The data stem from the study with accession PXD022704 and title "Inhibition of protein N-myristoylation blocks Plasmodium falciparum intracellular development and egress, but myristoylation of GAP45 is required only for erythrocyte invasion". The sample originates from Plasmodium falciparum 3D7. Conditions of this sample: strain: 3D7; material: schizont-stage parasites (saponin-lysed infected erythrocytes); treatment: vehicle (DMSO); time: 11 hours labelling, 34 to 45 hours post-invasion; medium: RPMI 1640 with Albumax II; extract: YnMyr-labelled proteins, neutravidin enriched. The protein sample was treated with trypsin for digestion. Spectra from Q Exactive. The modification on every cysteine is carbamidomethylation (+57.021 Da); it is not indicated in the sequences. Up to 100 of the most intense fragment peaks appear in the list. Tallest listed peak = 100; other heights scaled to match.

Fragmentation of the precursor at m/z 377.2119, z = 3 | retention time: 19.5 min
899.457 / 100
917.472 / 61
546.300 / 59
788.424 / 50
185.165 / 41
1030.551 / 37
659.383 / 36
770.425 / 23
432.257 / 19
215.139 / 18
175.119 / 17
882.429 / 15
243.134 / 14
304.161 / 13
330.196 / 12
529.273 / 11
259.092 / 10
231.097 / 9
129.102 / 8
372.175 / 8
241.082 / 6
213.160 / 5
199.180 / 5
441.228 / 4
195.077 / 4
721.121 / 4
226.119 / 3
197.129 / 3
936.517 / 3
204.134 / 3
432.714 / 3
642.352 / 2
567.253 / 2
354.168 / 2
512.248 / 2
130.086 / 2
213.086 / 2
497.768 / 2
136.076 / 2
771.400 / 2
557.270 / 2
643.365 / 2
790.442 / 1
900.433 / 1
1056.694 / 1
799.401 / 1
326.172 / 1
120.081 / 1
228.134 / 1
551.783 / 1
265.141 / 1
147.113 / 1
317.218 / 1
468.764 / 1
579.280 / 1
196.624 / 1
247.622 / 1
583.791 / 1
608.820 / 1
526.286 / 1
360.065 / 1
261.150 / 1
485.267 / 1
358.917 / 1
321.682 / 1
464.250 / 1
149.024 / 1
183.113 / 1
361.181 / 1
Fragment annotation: y1+ 175.119, y2+ 304.161, y3+ 432.257, y4+ 546.300, y5+ 659.383, y5++ 330.196, y6+ 788.424, y7+ 917.472, y8+ 1030.551, b2+ 213.160, y4-NH3+ 529.273, y4-NH3++ 265.141, y5-NH3+ 642.352, y5-NH3++ 321.682, y6-NH3+ 771.400, y7-H2O+ 899.457, a2+ 185.165, int. IE-CO 215.139, int. IN 228.134, int. EE-CO 231.097, int. EE-H2O 241.082, int. IE 243.134, int. EE 259.092, int. IEE-H2O 354.168, int. IEE 372.175
Assignment: VIEEINKER (0.99)
Mods: none
Monoisotopic mass: 1128.6139 Da
Matched intensity: 82%
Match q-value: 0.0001
Observed mass: 1128.614 Da
Likely interfering peptide: LINDDTKKDM(+15.99)LGK, 4+, precursor 377.45. Ions: y1+ 147.113, y2+ 204.134, y3+ 317.218, y4+ 464.250, y5+ 579.280, y8+ 936.517